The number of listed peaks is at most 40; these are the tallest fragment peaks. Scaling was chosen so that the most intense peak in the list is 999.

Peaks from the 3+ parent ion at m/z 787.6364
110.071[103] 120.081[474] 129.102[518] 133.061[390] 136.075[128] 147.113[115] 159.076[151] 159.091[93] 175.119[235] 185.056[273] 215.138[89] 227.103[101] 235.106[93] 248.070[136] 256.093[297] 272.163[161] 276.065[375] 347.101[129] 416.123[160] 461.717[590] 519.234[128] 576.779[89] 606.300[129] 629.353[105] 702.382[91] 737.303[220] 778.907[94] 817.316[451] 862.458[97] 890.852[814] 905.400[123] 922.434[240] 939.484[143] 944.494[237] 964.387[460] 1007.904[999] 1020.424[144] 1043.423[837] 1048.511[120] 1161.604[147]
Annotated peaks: imm. F at 120.08; internal AS at 159.08; imm. W at 159.09; y1 at 175.12; internal SF at 235.11; a2 at 248.07; b2 at 276.07; b3 at 347.10; b4-H2O at 416.12; y7^2 at 461.72; y8^2 at 519.23; y5 at 606.30; y11^2 at 737.30; y12^2 at 817.32; y13^2 at 890.85; y7-NH3 at 905.40; y7 at 922.43; y14^2 at 964.39; y15^2 at 1007.90; y8-NH3 at 1020.42; y16^2 at 1043.42
Suggested sequence: DC[+57.0215]ASFFC[+57.0215]C[+57.0215]FEDC[+57.0215]RTGSWR
Reliability: very strong
Close rivals: none found
PTMs: carbamidomethylation on C2, carbamidomethylation on C7, carbamidomethylation on C8 and carbamidomethylation on C12; Molecular formula: C98H137N29O32S4; Precursor error: +0.3 ppm; Measured neutral mass: 2359.887 Da; Residues whose order the peaks leave open: D1-C2, C8-E10, C12-R13, T14-W17

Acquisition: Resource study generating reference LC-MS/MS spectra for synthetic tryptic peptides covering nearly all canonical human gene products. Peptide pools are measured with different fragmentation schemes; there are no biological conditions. Experimental condition: run type: standard. Fragmentation = HCD. Material: synthetic peptides.